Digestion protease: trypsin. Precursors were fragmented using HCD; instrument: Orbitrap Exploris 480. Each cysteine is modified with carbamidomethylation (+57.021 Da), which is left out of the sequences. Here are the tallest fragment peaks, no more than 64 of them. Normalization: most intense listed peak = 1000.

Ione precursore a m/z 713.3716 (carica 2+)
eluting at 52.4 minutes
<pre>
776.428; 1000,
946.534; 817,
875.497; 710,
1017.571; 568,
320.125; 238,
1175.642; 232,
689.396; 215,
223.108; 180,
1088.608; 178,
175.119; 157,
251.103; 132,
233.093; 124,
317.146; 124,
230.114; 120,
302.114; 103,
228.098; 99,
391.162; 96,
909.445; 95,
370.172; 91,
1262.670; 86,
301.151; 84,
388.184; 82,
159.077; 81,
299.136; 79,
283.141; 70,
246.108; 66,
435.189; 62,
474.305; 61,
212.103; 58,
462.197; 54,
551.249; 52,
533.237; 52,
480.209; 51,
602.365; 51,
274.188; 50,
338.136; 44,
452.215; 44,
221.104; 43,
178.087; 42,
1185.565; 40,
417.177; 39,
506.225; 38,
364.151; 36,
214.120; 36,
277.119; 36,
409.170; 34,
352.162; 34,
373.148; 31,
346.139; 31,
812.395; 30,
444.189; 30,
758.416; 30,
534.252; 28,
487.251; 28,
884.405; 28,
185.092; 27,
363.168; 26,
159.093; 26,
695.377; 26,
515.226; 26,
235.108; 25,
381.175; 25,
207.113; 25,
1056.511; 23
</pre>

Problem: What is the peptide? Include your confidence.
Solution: YSSAAAVSSQSIVR (very strong)

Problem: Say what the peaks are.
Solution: y7 at 776.428, y9 at 946.534, y8 at 875.497, y10 at 1017.571, b3-18 at 320.125, y12 at 1175.642, y6 at 689.396, a2 at 223.108, y11 at 1088.608, y1 at 175.119, b2 at 251.103, b2-18 at 233.093, int. SSAA at 317.146, int. SAA at 230.114, int. SSA-18 at 228.098, b4-18 at 391.162, y13 at 1262.670, int. SAAA at 301.151, int. SA at 159.077, int. SSA at 246.108, y4 at 474.305, int. SAA-18 at 212.103, b5-18 at 462.197, b6 at 551.249, b6-18 at 533.237, b5 at 480.209, y5 at 602.365, y2 at 274.188, b3 at 338.136, a5 at 452.215, int. AAA at 214.120, b4 at 409.170, y7-18 at 758.416, a4 at 381.175

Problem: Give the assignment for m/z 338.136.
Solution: Identity of m/z 338.136: b3 - the first 3 residues (YSS), charge 1+.

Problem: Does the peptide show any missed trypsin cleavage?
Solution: No site was missed.